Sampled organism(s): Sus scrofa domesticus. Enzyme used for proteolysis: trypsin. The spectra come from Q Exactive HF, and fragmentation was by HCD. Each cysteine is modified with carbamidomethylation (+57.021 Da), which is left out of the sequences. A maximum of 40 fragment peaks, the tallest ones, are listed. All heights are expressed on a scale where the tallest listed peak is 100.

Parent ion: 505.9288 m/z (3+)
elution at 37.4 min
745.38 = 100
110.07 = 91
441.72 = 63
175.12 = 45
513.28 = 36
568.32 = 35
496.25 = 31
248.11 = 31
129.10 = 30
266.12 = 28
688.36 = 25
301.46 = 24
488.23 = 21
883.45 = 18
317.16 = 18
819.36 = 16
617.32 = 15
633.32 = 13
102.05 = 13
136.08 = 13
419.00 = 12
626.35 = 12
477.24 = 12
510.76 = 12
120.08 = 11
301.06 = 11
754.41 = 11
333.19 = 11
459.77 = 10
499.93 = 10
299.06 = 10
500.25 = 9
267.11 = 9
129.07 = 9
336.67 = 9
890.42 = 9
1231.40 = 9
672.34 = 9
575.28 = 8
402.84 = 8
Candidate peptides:
1. RVEQLAGEHYGTR (high, 99%)
Mods: none
Chemical formula: C64H102N22O21
Calculated monoisotopic mass: 1514.7590 Da
Mass error: +3.7 ppm
Explained intensity: 46%
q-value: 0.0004
Measured neutral mass: 1514.765 Da
Order not shown by the fragments: R1-Q4, G11-T12
Matched peaks: [(102.05, "immonium E"), (110.07, "immonium H"), (120.08, "b_2-NH3++"), (129.07, "AG internal"), (136.08, "immonium Y"), (175.12, "y_1"), (267.11, "EH internal"), (317.16, "y_5++"), (333.19, "y_3"), (496.25, "y_4"), (499.93, "precursor-H2O+++"), (500.25, "precursor-NH3+++"), (510.76, "b_9++"), (513.28, "b_4"), (626.35, "b_5"), (633.32, "y_5"), (754.41, "b_7"), (819.36, "y_7"), (883.45, "b_8"), (890.42, "y_8")]